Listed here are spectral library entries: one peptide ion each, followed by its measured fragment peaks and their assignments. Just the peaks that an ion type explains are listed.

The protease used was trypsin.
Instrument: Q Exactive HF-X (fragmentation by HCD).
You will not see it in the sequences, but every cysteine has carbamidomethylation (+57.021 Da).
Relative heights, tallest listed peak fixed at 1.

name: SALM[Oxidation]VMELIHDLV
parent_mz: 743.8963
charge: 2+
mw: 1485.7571
peak_mz: [110.073, 131.083, 159.079, 219.120, 247.114, 253.097, 261.130, 272.164, 360.161, 366.182, 401.188, 419.201, 454.274, 479.264, 483.264, 518.273, 596.344, 951.507, 969.523, 1068.586, 1215.615]
i: [0.25, 0.26, 0.52, 0.15, 0.16, 0.26, 0.38, 0.90, 0.19, 0.27, 0.12, 0.89, 0.20, 0.24, 1.00, 0.31, 0.20, 0.17, 0.65, 0.46, 0.28]
ion: ["imm H", "a2", "b2", "internal M[Oxidation]V-CO", "internal M[Oxidation]V", "internal HD", "internal LM[Oxidation]", "b3", "internal VME", "internal IHD", "b4-H2O", "b4", "b5-CH4SO", "internal LIHD", "y4", "b5", "y5", "y8-H2O", "y8", "y9", "y10"]
Certainty: 99%